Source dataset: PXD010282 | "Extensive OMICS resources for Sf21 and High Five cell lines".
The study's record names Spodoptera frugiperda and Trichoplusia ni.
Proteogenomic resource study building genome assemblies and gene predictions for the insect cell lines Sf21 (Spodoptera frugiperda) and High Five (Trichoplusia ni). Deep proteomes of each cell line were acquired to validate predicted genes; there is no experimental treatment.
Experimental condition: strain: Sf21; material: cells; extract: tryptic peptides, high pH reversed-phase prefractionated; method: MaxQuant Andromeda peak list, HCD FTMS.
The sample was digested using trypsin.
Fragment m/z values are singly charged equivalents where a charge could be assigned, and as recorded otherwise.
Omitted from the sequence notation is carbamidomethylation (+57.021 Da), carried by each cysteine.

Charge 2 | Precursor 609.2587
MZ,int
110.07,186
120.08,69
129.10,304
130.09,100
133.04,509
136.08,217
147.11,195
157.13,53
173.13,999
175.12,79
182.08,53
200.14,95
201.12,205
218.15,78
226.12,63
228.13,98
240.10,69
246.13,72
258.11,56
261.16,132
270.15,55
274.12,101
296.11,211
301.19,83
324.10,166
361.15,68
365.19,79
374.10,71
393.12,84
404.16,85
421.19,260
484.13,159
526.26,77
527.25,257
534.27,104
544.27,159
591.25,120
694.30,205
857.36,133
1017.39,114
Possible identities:
- SLCYCICNK (confidence 99%)
Modified residues: only the fixed ones | Monoisotopic mass: 1216.5039 Da | Share of listed intensity explained: 70% | Bonds covered: 7 of 8 | Order not fixed by the main ion series: S1-L2
Annotation: y1-H2O 129.10, y1-NH3 130.09, imm(C(cam)) 133.04, imm(Y) 136.08, y1 147.11, a2 173.13, b2 201.12, int LC-CO 246.13, y2 261.16, int LC 274.12, int CY-CO 296.11, int CY 324.10, b3 361.15, y3-NH3 404.16, y3 421.19, int CYC 484.13, y4 534.27, y5 694.30, y6 857.36, y7 1017.39